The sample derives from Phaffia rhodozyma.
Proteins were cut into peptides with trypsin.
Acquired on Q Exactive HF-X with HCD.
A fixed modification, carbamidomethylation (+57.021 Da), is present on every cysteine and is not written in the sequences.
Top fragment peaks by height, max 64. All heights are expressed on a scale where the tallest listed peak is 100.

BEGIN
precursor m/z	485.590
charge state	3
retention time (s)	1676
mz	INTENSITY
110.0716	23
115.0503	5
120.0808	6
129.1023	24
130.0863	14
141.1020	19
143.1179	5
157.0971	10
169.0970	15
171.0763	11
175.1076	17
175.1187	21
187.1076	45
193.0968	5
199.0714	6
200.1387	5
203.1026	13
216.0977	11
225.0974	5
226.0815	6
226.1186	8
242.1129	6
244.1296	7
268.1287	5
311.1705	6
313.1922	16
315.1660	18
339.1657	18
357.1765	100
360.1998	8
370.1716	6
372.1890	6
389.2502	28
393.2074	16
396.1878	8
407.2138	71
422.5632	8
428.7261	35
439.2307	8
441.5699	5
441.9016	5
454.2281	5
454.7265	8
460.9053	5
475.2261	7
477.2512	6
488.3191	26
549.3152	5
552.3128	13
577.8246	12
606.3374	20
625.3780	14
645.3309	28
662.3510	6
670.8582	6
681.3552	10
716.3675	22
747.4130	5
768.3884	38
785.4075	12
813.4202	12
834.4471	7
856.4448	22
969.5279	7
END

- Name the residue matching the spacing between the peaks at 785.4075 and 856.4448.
  Gap 71.0373: alanine (A), residue mass 71.0371.

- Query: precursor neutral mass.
  It is 1453.748 Da, since (m/z − 1.00728) × 3 gives that value.

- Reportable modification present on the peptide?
  Yes, as follows: a diglycine remnant of ubiquitin on K3.

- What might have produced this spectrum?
  NEK(+114.04)IACHVTIR
Estimated confidence: firm, 99%

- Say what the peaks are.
  110.0716: immonium H, 175.1187: y1, 216.0977: a2, 226.0815: b2-18, 313.1922: y5^2, 389.2502: y3, 393.2074: y6^2, 428.7261: y7^2, 488.3191: y4, 606.3374: y9^2, 625.3780: y5, 662.3510: y10-17^2, 670.8582: y10^2, 768.3884: y6-17, 785.4075: y6, 856.4448: y7, 969.5279: y8

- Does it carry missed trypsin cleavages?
  It has none.

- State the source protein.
  60s ribosomal protein l11 (A0A0F7SPJ2), residues 69 to 79.

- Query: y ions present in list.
  y1, y3, y4, y5, y6, y7, y8, y9 and y10.